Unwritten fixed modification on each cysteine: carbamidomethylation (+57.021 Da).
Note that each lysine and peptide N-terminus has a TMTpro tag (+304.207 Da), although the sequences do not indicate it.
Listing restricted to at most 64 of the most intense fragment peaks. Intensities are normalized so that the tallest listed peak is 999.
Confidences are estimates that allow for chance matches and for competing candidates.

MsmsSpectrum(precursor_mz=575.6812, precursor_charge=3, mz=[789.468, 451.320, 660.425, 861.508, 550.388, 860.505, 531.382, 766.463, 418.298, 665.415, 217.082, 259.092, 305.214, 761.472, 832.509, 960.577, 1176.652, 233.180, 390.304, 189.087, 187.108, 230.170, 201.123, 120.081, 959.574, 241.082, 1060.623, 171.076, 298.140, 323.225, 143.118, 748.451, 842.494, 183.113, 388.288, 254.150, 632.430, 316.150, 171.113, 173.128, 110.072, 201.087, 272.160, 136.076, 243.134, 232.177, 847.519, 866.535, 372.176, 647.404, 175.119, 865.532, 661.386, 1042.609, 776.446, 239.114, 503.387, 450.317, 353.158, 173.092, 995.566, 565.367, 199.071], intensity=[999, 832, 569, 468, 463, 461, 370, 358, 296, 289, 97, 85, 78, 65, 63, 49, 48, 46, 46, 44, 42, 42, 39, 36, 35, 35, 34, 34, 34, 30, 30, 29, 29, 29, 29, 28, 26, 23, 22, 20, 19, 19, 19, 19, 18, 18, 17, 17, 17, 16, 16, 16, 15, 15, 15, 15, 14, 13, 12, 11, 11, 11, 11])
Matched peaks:
451.320,y1 +K
550.388,y2 +V
665.415,y3 +D
766.463,y4 +T
865.532,y5 +V
418.298,b1 +L
531.382,b2 +L
660.425,b3 +E
789.468,b4 +E
860.505,b5 +A
959.574,b6 +V
1060.623,b7 +T
647.404,y3-H2O
748.451,y4-H2O
847.519,y5-H2O
1176.652,y8-H2O
842.494,b5-H2O
1042.609,b7-H2O
390.304,a1
503.387,a2
632.430,a3
761.472,a4
832.509,a5
143.118,int(AV-CO)
171.113,int(AV)
173.092,int(EA-CO)
173.128,int(VT-CO)
183.113,int(VT-H2O)
189.087,int(TD-CO)
199.071,int(TD-H2O)
201.087,int(EA)
201.123,int(VT)
217.082,int(TD)
241.082,int(EE-H2O)
243.134,int(LE)
254.150,int(AVT-H2O)
259.092,int(EE)
272.160,int(AVT)
298.140,int(VTD-H2O)
316.150,int(VTD)
372.176,int(LEE)
305.214,whole tag
861.508,b5 M+1
866.535,y5 M+1
Ranked matches: {"LLEEAVTDVK": "99%"}
Precursor mass error: +0.0 ppm
Share of listed intensity explained: 93%
Bonds covered: 9 of 9
Protein match: Transferrin receptor protein 1 (TFRC, A0A9F2WJE5)
Position in protein: 511-520
Species: Python bivittatus
Precursor neutral mass: 1724.022 Da

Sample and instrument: The origin of the sample is Python bivittatus. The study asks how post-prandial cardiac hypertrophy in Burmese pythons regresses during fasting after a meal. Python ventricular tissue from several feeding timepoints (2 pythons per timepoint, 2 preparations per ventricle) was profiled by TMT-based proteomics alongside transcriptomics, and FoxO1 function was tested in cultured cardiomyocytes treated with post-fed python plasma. Experimental condition: material: heart ventricle tissue; mixed: pooled feeding timepoints (TMT multiplex). The digestion used trypsin. Which instrument? Q Exactive HF-X. Charge deconvolution was applied to those fragments whose charge was readable.